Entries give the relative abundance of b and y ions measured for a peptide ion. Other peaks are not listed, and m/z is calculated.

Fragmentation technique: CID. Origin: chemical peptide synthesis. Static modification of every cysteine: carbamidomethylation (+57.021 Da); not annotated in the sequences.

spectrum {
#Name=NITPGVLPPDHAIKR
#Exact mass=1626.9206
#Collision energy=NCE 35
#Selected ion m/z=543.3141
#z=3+
175.119	2 "y1"
228.134	14 "b2"
244.171	1 "y4++"
303.214	1 "y2"
312.701	2 "y5++"
329.182	8 "b3"
370.214	1 "y6++"
416.298	1 "y3"
426.235	2 "b4"
483.256	2 "b5"
487.335	4 "y4"
571.304	1 "b11++"
573.343	1 "y10++"
582.325	1 "b6"
601.854	3 "y11++"
624.394	1 "y5"
650.380	48 "y12++"
663.364	1 "b13++"
695.409	3 "b7"
700.904	100 "y13++"
727.412	2 "b14++"
739.421	1 "y6"
757.446	3 "y14++"
792.461	1 "b8"
836.474	1 "y7"
889.514	1 "b9"
933.526	1 "y8"
1004.541	1 "b10"
1141.600	1 "b11"
1202.700	1 "y11"
}

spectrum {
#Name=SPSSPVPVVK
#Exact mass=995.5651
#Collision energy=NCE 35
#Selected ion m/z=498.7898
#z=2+
147.113	2 "y1"
185.092	18 "b2"
246.181	2 "y2"
271.189	1 "y5++"
272.124	5 "b3"
319.715	36 "y6++"
345.250	1 "y3"
359.156	16 "b4"
363.231	1 "y7++"
406.747	4 "y8++"
442.302	22 "y4"
455.274	33 "y9++"
541.371	4 "y5"
555.277	10 "b6"
638.424	100 "y6"
652.330	1 "b7"
725.456	26 "y7"
751.398	3 "b8"
812.488	41 "y8"
850.467	11 "b9"
909.540	1 "y9"
}

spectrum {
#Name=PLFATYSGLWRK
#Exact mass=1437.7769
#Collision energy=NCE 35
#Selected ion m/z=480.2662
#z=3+
147.113	1 "y1"
152.111	1 "y2++"
211.144	8 "b2"
245.150	1 "y3++"
301.692	1 "y4++"
303.214	1 "y2"
330.203	1 "y5++"
358.213	2 "b3"
373.719	3 "y6++"
429.250	1 "b4"
455.251	1 "y7++"
489.293	3 "y3"
505.775	4 "y8++"
530.297	1 "b5"
541.293	12 "y9++"
602.377	1 "y4"
614.827	100 "y10++"
646.843	1 "b11++"
659.399	3 "y5"
671.369	24 "y11++"
693.361	1 "b6"
746.431	2 "y6"
780.393	1 "b7"
837.414	1 "b8"
909.494	1 "y7"
950.498	1 "b9"
1010.542	1 "y8"
1081.579	1 "y9"
1136.578	1 "b10"
1228.647	1 "y10"
}

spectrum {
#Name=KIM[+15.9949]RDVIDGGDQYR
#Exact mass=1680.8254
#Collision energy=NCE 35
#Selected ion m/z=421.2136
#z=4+
169.595	2 "y2++"
175.119	25 "y1"
182.446	1 "b4+++"
195.114	1 "b3++"
220.788	1 "b5+++"
233.624	18 "y3++"
242.186	2 "b2"
291.138	19 "y4++"
291.506	19 "b7+++"
319.648	6 "y5++"
329.848	4 "b8+++"
330.679	12 "b5++"
338.182	75 "y2"
348.159	9 "y6++"
348.855	8 "b9+++"
367.862	22 "b10+++"
380.213	12 "b6++"
389.222	12 "b3"
406.205	40 "b11+++"
431.878	2 "y11+++"
436.755	29 "b7++"
448.891	65 "b12+++"
462.215	2 "y8++"
466.241	47 "y3"
480.889	9 "y12+++"
494.268	49 "b8++"
503.245	18 "b13+++"
518.584	42 "y13+++"
522.779	56 "b9++"
545.323	5 "b4"
551.290	100 "b10++"
569.262	3 "y10++"
581.268	12 "y4"
608.803	56 "b11++"
638.289	2 "y5"
647.313	1 "y11++"
660.350	2 "b5"
672.832	10 "b12++"
695.311	1 "y6"
720.830	1 "y12++"
754.364	1 "b13++"
759.418	1 "b6"
777.372	1 "y13++"
810.338	1 "y7"
872.502	1 "b7"
923.422	1 "y8"
987.529	1 "b8"
}

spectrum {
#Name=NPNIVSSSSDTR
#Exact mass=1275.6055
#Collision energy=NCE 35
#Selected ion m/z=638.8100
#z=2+
212.103	8 "b2"
276.167	20 "y2"
326.146	7 "b3"
370.164	1 "y7++"
391.194	2 "y3"
419.699	1 "y8++"
439.230	31 "b4"
476.241	1 "y9++"
478.226	6 "y4"
533.262	3 "y10++"
538.298	19 "b5"
565.258	11 "y5"
581.789	36 "y11++"
625.330	7 "b6"
652.290	16 "y6"
712.362	2 "b7"
739.322	53 "y7"
799.394	2 "b8"
838.390	100 "y8"
886.427	1 "b9"
951.474	24 "y9"
1001.453	15 "b10"
1065.517	6 "y10"
1102.501	1 "b11"
1162.570	1 "y11"
}

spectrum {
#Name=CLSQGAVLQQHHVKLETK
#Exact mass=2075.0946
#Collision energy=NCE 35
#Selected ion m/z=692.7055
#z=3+
248.160	5 "y2"
274.122	8 "b2"
359.229	2 "y6++"
361.154	5 "b3"
377.203	1 "y3"
489.213	3 "b4"
490.287	3 "y4"
496.288	2 "y8++"
546.234	2 "b5"
560.317	1 "y9++"
611.803	2 "b11++"
617.271	3 "b6"
618.382	4 "y5"
624.346	4 "y10++"
680.333	1 "b12++"
680.888	32 "y11++"
716.340	1 "b7"
717.451	3 "y6"
730.423	11 "y12++"
765.941	6 "y13++"
793.915	1 "b14++"
794.452	30 "y14++"
829.424	2 "b8"
850.457	8 "b15++"
854.509	1 "y7"
858.481	11 "y15++"
901.997	100 "y16++"
914.978	16 "b16++"
957.482	1 "b9"
965.502	1 "b17++"
991.568	1 "y8"
1085.541	1 "b10"
1119.627	1 "y9"
1247.686	1 "y10"
1458.727	1 "b13"
}

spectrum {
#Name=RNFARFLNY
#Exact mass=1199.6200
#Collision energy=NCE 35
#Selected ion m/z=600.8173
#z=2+
182.081	8 "y1"
245.132	2 "b4++"
271.151	8 "b2"
296.124	23 "y2"
323.183	30 "b5++"
392.211	3 "y6++"
396.717	17 "b6++"
418.220	12 "b3"
453.259	47 "b7++"
489.257	30 "b4"
510.280	100 "b8++"
522.767	1 "y8++"
556.277	7 "y4"
645.358	13 "b5"
712.378	6 "y5"
783.415	20 "y6"
792.426	2 "b6"
905.510	3 "b7"
930.483	37 "y7"
1019.553	3 "b8"
1044.526	68 "y8"
}

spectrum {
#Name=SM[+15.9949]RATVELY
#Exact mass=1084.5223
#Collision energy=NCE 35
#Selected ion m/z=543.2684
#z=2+
182.081	14 "y1"
235.075	1 "b2"
282.134	1 "b5++"
295.165	18 "y2"
331.668	1 "b6++"
391.176	2 "b3"
396.189	9 "b7++"
424.208	6 "y3"
426.235	1 "y7++"
452.731	100 "b8++"
462.213	4 "b4"
499.752	1 "y8++"
523.276	3 "y4"
563.261	5 "b5"
624.324	1 "y5"
662.329	23 "b6"
695.361	1 "y6"
791.372	35 "b7"
851.462	2 "y7"
904.456	37 "b8"
998.498	1 "y8"
}